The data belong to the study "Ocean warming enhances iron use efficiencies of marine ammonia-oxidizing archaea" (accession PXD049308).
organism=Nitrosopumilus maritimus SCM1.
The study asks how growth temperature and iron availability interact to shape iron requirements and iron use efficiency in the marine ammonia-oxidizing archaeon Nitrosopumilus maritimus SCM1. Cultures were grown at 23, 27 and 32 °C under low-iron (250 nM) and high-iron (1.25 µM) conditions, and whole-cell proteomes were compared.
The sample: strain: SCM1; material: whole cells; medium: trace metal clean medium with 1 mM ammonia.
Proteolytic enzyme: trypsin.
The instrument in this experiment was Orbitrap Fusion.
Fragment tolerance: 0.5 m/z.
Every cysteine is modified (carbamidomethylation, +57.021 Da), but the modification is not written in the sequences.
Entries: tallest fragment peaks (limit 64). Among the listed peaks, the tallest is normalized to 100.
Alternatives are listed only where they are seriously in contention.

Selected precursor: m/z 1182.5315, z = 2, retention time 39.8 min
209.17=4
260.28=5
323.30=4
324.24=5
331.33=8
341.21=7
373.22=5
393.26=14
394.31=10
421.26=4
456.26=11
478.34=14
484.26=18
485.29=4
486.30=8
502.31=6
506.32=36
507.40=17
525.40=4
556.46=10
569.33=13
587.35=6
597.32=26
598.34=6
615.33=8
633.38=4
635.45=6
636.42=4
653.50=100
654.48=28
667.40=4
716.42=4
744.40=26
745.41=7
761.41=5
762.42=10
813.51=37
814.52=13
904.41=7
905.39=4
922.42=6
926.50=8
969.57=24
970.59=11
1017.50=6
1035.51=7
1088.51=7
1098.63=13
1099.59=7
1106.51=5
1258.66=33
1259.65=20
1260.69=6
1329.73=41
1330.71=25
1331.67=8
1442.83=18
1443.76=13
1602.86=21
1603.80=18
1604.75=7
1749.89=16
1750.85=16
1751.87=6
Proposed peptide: EPDCIFCLACEGVCPPQAIK
Match confidence: near certain
Molecular formula: C100H158N26O32S4; Precursor error: +2.8 ppm; Bonds covered: 13 of 19; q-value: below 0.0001; Protein: 4Fe-4S ferredoxin iron-sulfur binding domain protein (Nmar_0443, A9A5E0); Position in protein: 291-310; Residues whose order the peaks leave open: E1-C4, G12-V13, P16-Q17, I19-K20
Ion assignments: b2-H2O at 209.17, y2 at 260.28, b3-H2O at 324.24, y3 at 331.33, b4-H2O at 484.26, b4-H2O isotope at 485.29, b4 at 502.31, y5 at 556.46, a5 at 587.35, b5-H2O at 597.32, b5-H2O isotope at 598.34, b5 at 615.33, y6-H2O at 635.45, y6 at 653.50, y6 isotope at 654.48, b6-H2O at 744.40, b6 at 762.42, y7 at 813.51, y7 isotope at 814.52, b7-H2O at 904.41, b7 at 922.42, y9 at 969.57, y9 isotope at 970.59, b8-H2O at 1017.50, b8 at 1035.51, b9-H2O at 1088.51, y10 at 1098.63, y10 isotope at 1099.59, b9 at 1106.51, y11 at 1258.66, y11 isotope at 1259.65, y12 at 1329.73, y12 isotope at 1330.71, y13 at 1442.83, y13 isotope at 1443.76, y14 at 1602.86, y14 isotope at 1603.80, y15 at 1749.89, y15 isotope at 1750.85